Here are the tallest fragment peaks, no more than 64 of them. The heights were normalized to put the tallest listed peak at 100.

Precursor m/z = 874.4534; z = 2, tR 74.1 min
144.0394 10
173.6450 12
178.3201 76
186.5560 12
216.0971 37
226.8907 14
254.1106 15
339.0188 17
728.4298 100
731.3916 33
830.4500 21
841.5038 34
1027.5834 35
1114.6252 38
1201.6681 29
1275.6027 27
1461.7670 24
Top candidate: TNAPYSSWLPAQLATK
Assignment confidence: probable
Molecular formula: C80H122N20O24
Monoisotopic mass: 1746.8941 Da
Share of listed intensity explained: 62%
Cleavages seen: 7 of 15
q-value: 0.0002
Observed mass: 1746.892 Da
Ions assigned: b2 216.10; y7 728.43; y13++ 731.39; y8 841.50; y9 1027.58; y10 1114.63; y11 1201.67; y13 1461.77

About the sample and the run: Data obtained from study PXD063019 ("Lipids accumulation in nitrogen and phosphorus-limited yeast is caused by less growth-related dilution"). Organisms in this study: Yarrowia lipolytica and Rhodotorula toruloides. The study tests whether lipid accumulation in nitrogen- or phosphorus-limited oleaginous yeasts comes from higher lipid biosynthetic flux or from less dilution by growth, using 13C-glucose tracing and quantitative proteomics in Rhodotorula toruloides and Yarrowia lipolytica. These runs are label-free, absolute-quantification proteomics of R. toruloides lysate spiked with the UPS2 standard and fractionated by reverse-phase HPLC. Proteins were proteolysed with trypsin. These are HCD spectra.